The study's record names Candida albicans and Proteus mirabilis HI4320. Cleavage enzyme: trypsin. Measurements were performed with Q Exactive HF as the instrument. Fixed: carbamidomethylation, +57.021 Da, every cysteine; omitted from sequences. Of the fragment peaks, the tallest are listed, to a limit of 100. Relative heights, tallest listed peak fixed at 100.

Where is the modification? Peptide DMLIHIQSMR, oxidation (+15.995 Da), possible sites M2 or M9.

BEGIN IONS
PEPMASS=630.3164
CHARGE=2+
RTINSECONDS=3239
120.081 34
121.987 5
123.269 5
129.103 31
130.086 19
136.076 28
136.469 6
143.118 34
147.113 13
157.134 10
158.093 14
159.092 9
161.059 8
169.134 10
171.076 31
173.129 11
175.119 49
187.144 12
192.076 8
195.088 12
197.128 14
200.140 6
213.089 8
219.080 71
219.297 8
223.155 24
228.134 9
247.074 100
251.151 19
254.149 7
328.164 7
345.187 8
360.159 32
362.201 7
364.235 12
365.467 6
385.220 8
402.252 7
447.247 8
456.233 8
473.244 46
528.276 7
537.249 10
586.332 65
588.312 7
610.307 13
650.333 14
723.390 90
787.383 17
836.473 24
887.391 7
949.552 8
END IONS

M9 bears the modification, and the peptide is DMLIHIQSM(ox)R. The observation of b(2) at 247.074, b(4) at 473.244 and b(6) at 723.390 is consistent with M9 and inconsistent with M2.

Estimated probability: 0.99
Annotated peaks:
mz,ion
247.074,b(2)
723.390,b(6)
219.080,a(2)
586.332,y(5)-CH4SO
175.119,y(1)
473.244,b(4)
360.159,b(3)
223.155,int. IH-CO
836.473,y(7)-CH4SO
251.151,int. IH
787.383,y(6)
650.333,y(5)
158.093,y(1)-NH3
610.307,b(5)
364.235,int. LIH
537.249,y(4)
362.201,b(6)++